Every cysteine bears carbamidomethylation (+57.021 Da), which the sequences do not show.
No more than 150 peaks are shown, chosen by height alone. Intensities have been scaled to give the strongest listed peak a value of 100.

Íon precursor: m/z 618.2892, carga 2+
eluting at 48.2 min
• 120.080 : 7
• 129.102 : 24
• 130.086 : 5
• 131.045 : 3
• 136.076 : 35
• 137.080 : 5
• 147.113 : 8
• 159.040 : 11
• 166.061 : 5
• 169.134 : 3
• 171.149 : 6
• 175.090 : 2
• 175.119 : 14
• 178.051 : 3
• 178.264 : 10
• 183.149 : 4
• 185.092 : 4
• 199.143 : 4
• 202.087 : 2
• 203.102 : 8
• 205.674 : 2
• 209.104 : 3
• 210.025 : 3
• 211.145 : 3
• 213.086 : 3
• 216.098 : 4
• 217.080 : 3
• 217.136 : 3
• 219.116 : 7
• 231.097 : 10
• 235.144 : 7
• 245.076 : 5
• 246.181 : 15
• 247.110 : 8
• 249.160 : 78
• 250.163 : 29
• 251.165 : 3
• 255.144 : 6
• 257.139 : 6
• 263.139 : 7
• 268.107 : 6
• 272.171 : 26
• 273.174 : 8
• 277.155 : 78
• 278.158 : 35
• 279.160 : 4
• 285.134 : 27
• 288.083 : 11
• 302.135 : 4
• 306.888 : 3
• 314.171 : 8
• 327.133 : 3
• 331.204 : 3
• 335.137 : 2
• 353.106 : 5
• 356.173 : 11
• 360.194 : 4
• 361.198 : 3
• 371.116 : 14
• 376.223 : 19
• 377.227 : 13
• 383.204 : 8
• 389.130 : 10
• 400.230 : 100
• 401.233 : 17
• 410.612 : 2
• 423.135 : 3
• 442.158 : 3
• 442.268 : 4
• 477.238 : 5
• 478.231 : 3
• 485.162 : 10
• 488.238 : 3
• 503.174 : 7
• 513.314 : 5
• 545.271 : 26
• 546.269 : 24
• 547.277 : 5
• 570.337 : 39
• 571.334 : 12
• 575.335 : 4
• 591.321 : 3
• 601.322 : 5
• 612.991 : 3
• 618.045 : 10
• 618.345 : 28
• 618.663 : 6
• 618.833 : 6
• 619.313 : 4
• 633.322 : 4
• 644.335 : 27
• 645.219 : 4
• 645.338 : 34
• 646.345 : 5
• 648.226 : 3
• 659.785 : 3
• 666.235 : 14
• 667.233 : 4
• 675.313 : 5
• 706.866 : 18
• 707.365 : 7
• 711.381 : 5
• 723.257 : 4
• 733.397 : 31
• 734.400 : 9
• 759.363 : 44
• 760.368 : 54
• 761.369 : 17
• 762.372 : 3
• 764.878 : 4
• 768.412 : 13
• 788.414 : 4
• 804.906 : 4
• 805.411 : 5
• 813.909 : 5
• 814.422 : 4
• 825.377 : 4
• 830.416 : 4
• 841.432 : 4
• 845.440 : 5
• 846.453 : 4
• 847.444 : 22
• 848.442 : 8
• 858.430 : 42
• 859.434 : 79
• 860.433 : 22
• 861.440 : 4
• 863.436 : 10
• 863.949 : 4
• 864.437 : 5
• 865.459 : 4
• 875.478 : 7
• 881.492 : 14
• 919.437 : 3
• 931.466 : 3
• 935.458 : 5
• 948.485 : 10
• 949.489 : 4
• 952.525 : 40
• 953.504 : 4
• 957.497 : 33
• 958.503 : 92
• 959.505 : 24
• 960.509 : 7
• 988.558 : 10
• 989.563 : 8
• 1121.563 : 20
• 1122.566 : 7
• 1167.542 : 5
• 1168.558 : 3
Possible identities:
* [Carbamyl]-DETNYGIPQR | 0.85
PTMs: carbamylation on the N-terminus
Elemental formula: C51H78N16O20
Precursor mass error: +4.9 ppm
Explained intensity: 26%
Bond coverage: 8 of 9
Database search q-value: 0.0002
Species: Mus musculus
Observed mass: 1234.564 Da
Order taken from the database: P8-Q9
Peak identities:
- 131.045: a1
- 136.076: Y immonium
- 137.080: Y immonium iso1
- 159.040: b1
- 175.119: y1
- 277.155: y5-NH3^2
- 288.083: b2
- 335.137: internal-NYG
- 371.116: b3-H2O
- 383.204: y3-NH3
- 389.130: b3
- 400.230: y3
- 401.233: y3 iso1
- 485.162: b4-H2O
- 503.174: b4
- 513.314: y4
- 570.337: y5
- 648.226: b5-H2O
- 666.235: b5
- 667.233: b5 iso1
- 723.257: b6
- 733.397: y6
- 734.400: y6 iso1
- 830.416: y7-NH3
- 847.444: y7
- 848.442: y7 iso1
- 931.466: y8-NH3
- 948.485: y8
- 949.489: y8 iso1

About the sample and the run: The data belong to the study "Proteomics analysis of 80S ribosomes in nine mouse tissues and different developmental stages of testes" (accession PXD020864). Organism: Mus musculus. 80S monosomes isolated; proteins extracted in urea buffer, trypsin digested, desalted on tC18 Sep-Pak; nanoLC (Easy-nLC 1200, PepMap C18 trap and 25 cm analytical column) coupled to Orbitrap Fusion Lumos. Sample details: material: kidney; time: adult; extract: 80S ribosome (monosome) proteins. Peptides were produced with trypsin as the protease. The fragmentation method was HCD, and the measurements were made on Orbitrap Fusion Lumos.